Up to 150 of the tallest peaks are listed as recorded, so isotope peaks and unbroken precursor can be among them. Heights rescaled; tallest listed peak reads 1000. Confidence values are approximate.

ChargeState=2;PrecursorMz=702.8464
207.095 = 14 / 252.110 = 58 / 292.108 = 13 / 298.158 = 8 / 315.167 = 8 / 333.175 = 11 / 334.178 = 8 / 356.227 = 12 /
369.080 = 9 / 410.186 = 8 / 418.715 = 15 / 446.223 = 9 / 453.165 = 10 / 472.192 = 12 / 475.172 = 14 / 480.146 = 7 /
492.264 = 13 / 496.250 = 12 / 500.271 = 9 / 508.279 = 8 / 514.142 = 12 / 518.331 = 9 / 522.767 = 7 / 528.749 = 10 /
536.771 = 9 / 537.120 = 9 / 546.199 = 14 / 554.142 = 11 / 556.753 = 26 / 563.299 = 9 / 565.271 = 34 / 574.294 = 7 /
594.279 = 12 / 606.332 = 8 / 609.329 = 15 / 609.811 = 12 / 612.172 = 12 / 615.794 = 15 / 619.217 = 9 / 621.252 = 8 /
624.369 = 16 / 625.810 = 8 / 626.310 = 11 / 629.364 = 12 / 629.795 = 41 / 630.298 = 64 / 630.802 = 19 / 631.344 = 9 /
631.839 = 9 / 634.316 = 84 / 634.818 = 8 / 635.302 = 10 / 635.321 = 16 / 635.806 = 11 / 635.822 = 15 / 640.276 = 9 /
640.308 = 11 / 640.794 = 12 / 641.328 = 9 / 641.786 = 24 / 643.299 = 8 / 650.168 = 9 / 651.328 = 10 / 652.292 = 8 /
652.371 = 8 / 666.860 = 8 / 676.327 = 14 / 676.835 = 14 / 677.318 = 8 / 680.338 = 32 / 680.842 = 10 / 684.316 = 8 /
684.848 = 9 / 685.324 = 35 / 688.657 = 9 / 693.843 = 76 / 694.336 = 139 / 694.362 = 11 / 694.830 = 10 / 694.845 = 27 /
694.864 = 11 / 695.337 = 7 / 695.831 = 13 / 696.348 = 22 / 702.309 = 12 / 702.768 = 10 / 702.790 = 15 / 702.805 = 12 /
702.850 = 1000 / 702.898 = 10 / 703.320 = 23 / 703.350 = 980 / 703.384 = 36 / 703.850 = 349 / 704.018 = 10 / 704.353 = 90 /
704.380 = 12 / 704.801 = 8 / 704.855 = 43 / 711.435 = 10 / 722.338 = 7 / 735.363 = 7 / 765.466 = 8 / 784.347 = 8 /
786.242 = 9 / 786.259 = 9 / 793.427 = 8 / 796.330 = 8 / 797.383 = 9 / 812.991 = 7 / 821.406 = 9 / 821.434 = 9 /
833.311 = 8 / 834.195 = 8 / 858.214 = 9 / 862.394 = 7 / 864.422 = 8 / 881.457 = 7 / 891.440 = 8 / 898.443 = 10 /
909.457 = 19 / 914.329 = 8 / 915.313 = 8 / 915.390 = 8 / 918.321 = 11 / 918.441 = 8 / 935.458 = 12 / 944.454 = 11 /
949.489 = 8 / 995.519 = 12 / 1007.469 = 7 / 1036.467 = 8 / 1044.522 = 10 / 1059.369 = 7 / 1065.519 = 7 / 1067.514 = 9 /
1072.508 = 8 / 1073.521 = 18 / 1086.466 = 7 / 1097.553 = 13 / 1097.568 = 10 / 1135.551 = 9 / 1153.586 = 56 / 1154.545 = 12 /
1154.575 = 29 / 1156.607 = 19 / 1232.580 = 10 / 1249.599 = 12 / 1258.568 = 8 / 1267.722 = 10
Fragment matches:
- y3 +GEK, 333.18
- y4 +Y, 496.25
- y5 +I, 609.33
- y6 +S, 696.35
- y7 +K[+57.0215], 881.46
- y9 +GG, 995.52
- y11 +GT, 1153.59
- y12²⁺ +N, 634.32
- b2 +HN, 252.11
- b4 +GT, 410.19
- b9, 909.46
- b10 +Y, 1072.51
- b10²⁺, 536.77
- b11²⁺ +G, 565.27
- b12 +E, 1258.57
- b12²⁺, 629.80
- y3-H2O, 315.17
- y12-H2O, 1249.60
- y12-NH3²⁺, 625.81
- b3-NH3, 292.11
- b9-H2O, 891.44
- b9-H2O²⁺, 446.22
- b11-NH3²⁺, 556.75
- a10, 1044.52
- precursor-H2O²⁺, 693.84
- precursor-NH3²⁺, 694.34
- precursor²⁺, 702.85
- IYG internal, 334.18
- y12-NH3²⁺ 13C, 626.31
- b12²⁺ 13C, 630.30
- b12²⁺ 13C2, 630.80
- y12²⁺ 13C, 634.82
- precursor²⁺ 13C, 703.35
- precursor²⁺ 13C2, 703.85
- precursor²⁺ 13C3, 704.35
Possible identities:
#1 HNGTGGK[+57.0215]SIYGEK - 70%
Neutral mass: 1403.678 Da

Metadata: The analysed material came from Adineta vaga. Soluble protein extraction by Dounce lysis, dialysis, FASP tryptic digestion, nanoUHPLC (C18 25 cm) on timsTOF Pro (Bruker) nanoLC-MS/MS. The sample: material: whole animal soluble protein extract. The protein sample was treated with trypsin for digestion. Measured on timsTOF Pro.